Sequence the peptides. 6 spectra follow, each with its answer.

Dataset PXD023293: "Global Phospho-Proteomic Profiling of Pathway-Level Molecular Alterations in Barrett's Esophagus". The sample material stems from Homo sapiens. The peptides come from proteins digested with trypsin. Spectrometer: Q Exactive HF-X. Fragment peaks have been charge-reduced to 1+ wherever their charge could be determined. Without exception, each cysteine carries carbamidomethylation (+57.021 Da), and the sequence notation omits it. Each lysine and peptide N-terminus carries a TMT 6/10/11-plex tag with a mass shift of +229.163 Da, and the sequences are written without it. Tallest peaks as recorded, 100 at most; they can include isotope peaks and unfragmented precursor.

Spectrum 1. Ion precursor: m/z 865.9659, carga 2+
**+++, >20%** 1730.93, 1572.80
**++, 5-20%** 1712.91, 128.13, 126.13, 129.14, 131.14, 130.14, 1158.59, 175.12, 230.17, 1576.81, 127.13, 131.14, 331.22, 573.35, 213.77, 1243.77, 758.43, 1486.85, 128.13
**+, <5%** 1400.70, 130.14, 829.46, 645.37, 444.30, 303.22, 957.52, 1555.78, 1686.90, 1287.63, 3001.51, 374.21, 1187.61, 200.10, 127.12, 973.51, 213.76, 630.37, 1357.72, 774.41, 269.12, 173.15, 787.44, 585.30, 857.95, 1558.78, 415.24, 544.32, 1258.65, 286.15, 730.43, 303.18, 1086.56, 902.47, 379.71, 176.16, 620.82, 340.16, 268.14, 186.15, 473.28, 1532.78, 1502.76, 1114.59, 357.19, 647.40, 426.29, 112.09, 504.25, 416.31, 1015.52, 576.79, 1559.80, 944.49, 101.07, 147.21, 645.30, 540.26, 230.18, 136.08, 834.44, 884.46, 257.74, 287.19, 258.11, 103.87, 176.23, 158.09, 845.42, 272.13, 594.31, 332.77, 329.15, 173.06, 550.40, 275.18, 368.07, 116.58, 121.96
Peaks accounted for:
175.12 → y1
303.18 → y2
374.21 → y3
473.28 → y4
544.32 → y5
645.37 → y6
774.41 → y7
902.47 → y8
973.51 → y9
1158.59 → y11
1287.63 → y12
1400.70 → y13
331.22 → b1
444.30 → b2
573.35 → b3
630.37 → b4
758.43 → b5
829.46 → b6
957.52 → b7
1086.56 → b8
1187.61 → b9
1258.65 → b10
1357.72 → b11
158.09 → y1-NH3
286.15 → y2-NH3
357.19 → y3-NH3
884.46 → y8-H2O
426.29 → b2-H2O
303.22 → a1
416.31 → a2
730.43 → a5
1730.93 → p
329.15 → internal-AQE
101.07 → immonium Q
112.09 → immonium R-NH3
230.17 → cleaved tag
126.13 → reporter ion
127.12 → reporter ion
127.13 → reporter ion
128.13 → reporter ion
128.13 → reporter ion
129.14 → reporter ion
130.14 → reporter ion
130.14 → reporter ion
131.14 → reporter ion
131.14 → reporter ion
Peptide matches: {"TLEGQAQETAVAQR": "99%"}
Calculated mass: 1729.9162 Da | Precursor mass error: +0.6 ppm | Bond coverage: 13 of 13

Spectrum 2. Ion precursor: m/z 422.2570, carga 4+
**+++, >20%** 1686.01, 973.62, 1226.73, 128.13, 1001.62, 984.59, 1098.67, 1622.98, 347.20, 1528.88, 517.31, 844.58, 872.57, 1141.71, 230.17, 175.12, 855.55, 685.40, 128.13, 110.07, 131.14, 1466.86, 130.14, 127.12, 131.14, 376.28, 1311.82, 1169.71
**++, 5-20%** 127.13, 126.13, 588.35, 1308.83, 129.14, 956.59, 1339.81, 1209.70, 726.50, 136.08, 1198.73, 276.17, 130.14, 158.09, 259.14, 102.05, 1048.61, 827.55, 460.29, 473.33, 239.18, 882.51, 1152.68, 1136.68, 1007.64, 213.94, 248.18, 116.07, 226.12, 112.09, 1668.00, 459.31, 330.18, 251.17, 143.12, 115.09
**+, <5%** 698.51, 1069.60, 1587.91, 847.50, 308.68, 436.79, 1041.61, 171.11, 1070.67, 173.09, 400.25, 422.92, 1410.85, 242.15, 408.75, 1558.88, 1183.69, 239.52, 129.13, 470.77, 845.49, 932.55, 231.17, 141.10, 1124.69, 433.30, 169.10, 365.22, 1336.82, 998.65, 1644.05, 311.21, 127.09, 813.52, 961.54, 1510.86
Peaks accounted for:
175.12 → y1
276.17 → y2
347.20 → y3
460.29 → y4
517.31 → y5
588.35 → y6
685.40 → y7
872.57 → b3
436.79 → b3 2+
1001.62 → b4
1098.67 → b5
1169.71 → b6
1226.73 → b7
1339.81 → b8
1410.85 → b9
158.09 → y1-NH3
259.14 → y2-NH3
330.18 → y3-NH3
726.50 → b2-NH3
855.55 → b3-NH3
984.59 → b4-NH3
1152.68 → b6-NH3
1209.70 → b7-NH3
844.58 → a3
973.62 → a4
1070.67 → a5
1141.71 → a6
1198.73 → a7
1311.82 → a8
1686.01 → p
141.10 → internal-PA-CO
143.12 → internal-GL-CO
169.10 → internal-PA
171.11 → internal-GL
173.09 → internal-AT
226.12 → internal-PAG
242.15 → internal-AGL
102.05 → immonium E
112.09 → immonium R-NH3
230.17 → cleaved tag
126.13 → reporter ion
127.12 → reporter ion
127.13 → reporter ion
128.13 → reporter ion
128.13 → reporter ion
129.13 → reporter ion
129.14 → reporter ion
130.14 → reporter ion
130.14 → reporter ion
131.14 → reporter ion
131.14 → reporter ion
231.17 → cleaved tag isotope
Peptide matches: {"RKEEPAGLATR": "99%"}
Calculated mass: 1684.9990 Da | Precursor mass error: -0.1 ppm | Bond coverage: 8 of 10

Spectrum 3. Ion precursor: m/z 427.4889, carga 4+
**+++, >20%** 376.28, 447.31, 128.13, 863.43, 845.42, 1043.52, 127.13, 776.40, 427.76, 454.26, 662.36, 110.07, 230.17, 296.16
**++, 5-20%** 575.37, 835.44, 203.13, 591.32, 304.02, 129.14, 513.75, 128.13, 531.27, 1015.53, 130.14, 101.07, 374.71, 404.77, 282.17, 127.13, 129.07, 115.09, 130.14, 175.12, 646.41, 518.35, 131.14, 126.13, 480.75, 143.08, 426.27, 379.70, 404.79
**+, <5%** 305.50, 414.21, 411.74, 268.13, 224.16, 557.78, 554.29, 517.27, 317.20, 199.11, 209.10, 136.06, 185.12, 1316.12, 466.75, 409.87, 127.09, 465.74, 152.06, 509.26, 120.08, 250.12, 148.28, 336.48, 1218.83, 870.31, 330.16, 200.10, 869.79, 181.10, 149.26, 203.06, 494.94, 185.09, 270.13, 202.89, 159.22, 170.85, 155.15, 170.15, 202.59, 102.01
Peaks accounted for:
376.28 → y1
447.31 → y2
224.16 → y2 2+
518.35 → y3
575.37 → y4
646.41 → y5
317.20 → b1
454.26 → b2
591.32 → b3
296.16 → b3 2+
662.36 → b4
776.40 → b5
863.43 → b6
480.75 → b7 2+
531.27 → b8 2+
379.70 → b5-H2O 2+
845.42 → b6-H2O
1043.52 → b8-H2O
557.78 → b9-H2O 2+
835.44 → a6
101.07 → internal-AG-CO
115.09 → internal-AA-CO
129.07 → internal-AG
143.08 → internal-AA
181.10 → internal-PT-H2O
185.09 → internal-SP
199.11 → internal-PT
200.10 → internal-AGA
209.10 → internal-HA
110.07 → immonium H
230.17 → cleaved tag
126.13 → reporter ion
127.13 → reporter ion
127.13 → reporter ion
128.13 → reporter ion
128.13 → reporter ion
129.14 → reporter ion
130.14 → reporter ion
130.14 → reporter ion
131.14 → reporter ion
Peptide matches: {"SHHANSPTAGAAK": "99%"}
Calculated mass: 1705.9266 Da | Precursor mass error: -0.0 ppm | Bond coverage: 12 of 12

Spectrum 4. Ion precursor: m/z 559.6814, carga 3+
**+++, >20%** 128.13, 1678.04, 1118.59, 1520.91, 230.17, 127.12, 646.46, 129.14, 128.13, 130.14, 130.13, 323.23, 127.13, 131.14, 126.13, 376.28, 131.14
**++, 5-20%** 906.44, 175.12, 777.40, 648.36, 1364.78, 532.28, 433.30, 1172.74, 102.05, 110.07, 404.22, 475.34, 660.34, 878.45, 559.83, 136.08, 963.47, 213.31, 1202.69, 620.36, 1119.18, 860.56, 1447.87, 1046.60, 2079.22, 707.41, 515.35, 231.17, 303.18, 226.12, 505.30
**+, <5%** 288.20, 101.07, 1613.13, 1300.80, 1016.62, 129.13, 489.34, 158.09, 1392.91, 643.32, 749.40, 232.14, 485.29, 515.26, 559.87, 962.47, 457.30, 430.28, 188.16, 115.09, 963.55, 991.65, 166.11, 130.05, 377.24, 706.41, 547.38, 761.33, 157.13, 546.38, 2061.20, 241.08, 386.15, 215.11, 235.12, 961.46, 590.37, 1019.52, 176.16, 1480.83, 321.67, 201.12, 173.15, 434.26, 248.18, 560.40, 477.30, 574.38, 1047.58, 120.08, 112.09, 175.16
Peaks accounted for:
376.28 → y1
475.34 → y2
590.37 → y3
1172.74 → y6
1300.80 → y8
377.24 → b1
434.26 → b2
505.30 → b3
1202.69 → b7
477.30 → a3
101.07 → immonium Q
120.08 → immonium F
230.17 → cleaved tag
126.13 → reporter ion
127.12 → reporter ion
127.13 → reporter ion
128.13 → reporter ion
128.13 → reporter ion
129.13 → reporter ion
129.14 → reporter ion
130.13 → reporter ion
130.14 → reporter ion
131.14 → reporter ion
131.14 → reporter ion
231.17 → cleaved tag isotope
Peptide matches: {"FGAPQKDVK": "90%"}
Calculated mass: 1676.0230 Da | Precursor mass error: -0.4 ppm | Bond coverage: 6 of 8

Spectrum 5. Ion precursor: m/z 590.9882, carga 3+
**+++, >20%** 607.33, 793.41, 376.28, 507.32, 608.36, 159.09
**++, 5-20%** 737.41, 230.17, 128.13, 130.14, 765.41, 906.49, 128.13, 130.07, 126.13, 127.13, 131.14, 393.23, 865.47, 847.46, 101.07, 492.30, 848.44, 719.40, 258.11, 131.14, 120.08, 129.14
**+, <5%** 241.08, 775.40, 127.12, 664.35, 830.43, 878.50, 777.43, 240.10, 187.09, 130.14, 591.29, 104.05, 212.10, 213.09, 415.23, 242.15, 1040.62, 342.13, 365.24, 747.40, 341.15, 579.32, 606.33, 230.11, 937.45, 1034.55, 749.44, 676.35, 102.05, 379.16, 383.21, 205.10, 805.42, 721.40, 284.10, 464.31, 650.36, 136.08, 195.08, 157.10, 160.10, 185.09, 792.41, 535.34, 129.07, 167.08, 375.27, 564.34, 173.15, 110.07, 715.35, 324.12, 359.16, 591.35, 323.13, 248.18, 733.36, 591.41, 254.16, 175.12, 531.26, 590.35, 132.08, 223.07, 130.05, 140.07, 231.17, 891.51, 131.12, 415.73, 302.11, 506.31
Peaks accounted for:
376.28 → y1
507.32 → y2
254.16 → y2 2+
608.36 → y3
737.41 → y4
865.47 → y5
393.23 → b1
492.30 → b2
607.33 → b3
793.41 → b4
906.49 → b5
1034.55 → b6
590.35 → y3-H2O
719.40 → y4-H2O
847.46 → y5-H2O
848.44 → y5-NH3
775.40 → b4-H2O
365.24 → a1
464.31 → a2
765.41 → a4
878.50 → a5
230.11 → internal-QE-CO
240.10 → internal-QE-H2O
242.15 → internal-IQ
258.11 → internal-QE
302.11 → internal-DW
341.15 → internal-QET-H2O
359.16 → internal-QET
101.07 → immonium Q
102.05 → immonium E
104.05 → immonium M
136.08 → immonium Y
159.09 → immonium W
230.17 → cleaved tag
126.13 → reporter ion
127.12 → reporter ion
127.13 → reporter ion
128.13 → reporter ion
128.13 → reporter ion
129.14 → reporter ion
130.14 → reporter ion
130.14 → reporter ion
131.14 → reporter ion
131.14 → reporter ion
160.10 → immonium W isotope
231.17 → cleaved tag isotope
Peptide matches: {"YVDWIQETMK": "99%"}
Calculated mass: 1769.9428 Da | Precursor mass error: -0.0 ppm | Bond coverage: 9 of 9

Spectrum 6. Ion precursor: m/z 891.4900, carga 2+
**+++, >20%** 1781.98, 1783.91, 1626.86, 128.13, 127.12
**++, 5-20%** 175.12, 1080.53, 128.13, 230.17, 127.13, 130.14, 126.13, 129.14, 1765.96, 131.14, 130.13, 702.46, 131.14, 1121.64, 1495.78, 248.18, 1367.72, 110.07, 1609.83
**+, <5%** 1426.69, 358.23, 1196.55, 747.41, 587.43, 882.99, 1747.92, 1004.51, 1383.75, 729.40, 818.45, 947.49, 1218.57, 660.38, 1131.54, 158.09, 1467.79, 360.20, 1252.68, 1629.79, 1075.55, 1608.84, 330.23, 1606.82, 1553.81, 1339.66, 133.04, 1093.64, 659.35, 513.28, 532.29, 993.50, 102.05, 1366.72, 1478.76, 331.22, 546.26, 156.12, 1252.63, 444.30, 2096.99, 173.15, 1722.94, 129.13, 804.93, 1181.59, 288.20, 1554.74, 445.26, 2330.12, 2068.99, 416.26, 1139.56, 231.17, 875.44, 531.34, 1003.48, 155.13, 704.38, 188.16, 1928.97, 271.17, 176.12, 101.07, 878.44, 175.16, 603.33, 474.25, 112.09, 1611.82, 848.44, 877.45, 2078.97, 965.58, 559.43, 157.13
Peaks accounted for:
175.12 → y1
288.20 → y2
416.26 → y3
993.50 → y8
1080.53 → y9
587.43 → b1
702.46 → b2
1121.64 → b6
1252.68 → b7
1366.72 → b8
158.09 → y1-NH3
271.17 → y2-NH3
513.28 → y4-NH3
559.43 → a1
1093.64 → a6
1781.98 → p
101.07 → immonium Q
112.09 → immonium R-NH3
230.17 → cleaved tag
126.13 → reporter ion
127.12 → reporter ion
127.13 → reporter ion
128.13 → reporter ion
128.13 → reporter ion
129.13 → reporter ion
129.14 → reporter ion
130.13 → reporter ion
130.14 → reporter ion
131.14 → reporter ion
131.14 → reporter ion
176.12 → y1 isotope
231.17 → cleaved tag isotope
Peptide matches: {"KDSGFQMNQLR": "99%"}
Calculated mass: 1780.9660 Da | Precursor mass error: -0.3 ppm | Bond coverage: 8 of 10